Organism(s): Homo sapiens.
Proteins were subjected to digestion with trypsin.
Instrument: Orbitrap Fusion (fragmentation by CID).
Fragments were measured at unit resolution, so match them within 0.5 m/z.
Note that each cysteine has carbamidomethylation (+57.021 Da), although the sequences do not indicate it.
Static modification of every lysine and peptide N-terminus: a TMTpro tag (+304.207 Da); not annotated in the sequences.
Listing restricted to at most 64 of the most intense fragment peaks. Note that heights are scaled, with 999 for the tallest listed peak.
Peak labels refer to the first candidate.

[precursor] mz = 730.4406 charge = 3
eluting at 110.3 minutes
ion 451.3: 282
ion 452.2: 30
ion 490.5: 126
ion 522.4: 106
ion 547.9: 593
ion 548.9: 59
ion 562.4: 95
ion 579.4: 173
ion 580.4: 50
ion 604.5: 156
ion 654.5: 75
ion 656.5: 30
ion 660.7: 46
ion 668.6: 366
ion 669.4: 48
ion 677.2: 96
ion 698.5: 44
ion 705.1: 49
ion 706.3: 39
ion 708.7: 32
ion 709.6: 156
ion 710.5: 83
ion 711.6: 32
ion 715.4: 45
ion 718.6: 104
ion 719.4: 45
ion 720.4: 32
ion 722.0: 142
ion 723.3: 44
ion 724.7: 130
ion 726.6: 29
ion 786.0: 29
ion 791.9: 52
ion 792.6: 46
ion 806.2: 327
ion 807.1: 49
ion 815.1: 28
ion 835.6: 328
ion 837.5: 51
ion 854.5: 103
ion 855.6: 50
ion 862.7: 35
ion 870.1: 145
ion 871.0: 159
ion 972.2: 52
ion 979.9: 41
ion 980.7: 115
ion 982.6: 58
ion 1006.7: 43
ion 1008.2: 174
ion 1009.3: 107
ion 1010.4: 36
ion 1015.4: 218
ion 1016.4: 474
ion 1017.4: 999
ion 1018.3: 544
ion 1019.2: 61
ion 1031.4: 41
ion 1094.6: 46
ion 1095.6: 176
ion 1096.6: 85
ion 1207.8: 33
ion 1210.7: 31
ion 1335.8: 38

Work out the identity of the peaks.
b4++	547.9
b6++	668.6
b8++	806.2
y1	451.3
y6	1095.6
y2	579.4
a1	709.6
b5++	604.5
b9++	870.1
prec-H2O+++	724.7
b3++	490.5
y4	854.5
y2-NH3	562.4
y6 isotope	1096.6
y5	982.6
y4-NH3	837.5
y4 isotope	855.6
y2 isotope	580.4
b4	1094.6
b6	1335.8
b5	1207.8
y7	1210.7
y1 isotope	452.2

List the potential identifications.
KLEDLQQFQK
Est. probability: 99%

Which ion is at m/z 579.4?
The ion at m/z 579.4 is y2, corresponding to the last 2 residues (QK), charge 1+.

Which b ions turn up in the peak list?
b3, b4, b5, b6, b8 and b9.

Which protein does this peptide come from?
YEATS domain-containing protein 2 (YEATS2, Q9ULM3), residues 1276 to 1285.